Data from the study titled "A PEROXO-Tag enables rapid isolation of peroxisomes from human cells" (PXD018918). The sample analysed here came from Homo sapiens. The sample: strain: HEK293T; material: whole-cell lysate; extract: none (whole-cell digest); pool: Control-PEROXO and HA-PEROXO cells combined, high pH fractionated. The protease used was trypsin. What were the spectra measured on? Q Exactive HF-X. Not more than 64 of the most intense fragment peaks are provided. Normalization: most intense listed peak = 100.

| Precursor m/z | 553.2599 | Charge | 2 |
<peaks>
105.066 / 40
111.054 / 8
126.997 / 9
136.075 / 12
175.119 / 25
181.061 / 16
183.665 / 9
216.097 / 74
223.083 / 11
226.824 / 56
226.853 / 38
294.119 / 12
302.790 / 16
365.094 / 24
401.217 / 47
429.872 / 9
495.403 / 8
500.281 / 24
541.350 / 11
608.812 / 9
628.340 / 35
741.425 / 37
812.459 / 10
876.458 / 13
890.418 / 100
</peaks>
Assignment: SQC(mmts)LQVPER [0.99]
Error: -0.3 ppm | Matched intensity: 56% | Source protein: Programmed cell death protein 2-like (PDCD2L, Q9BRP1) | Species: Homo sapiens | Order not shown by the fragments: S1-Q2, P7-E8
Annotated peaks: 175.119 = y1 | 401.217 = y3 | 500.281 = y4 | 628.340 = y5 | 741.425 = y6 | 890.418 = y7 | 216.097 = b2 | 365.094 = b3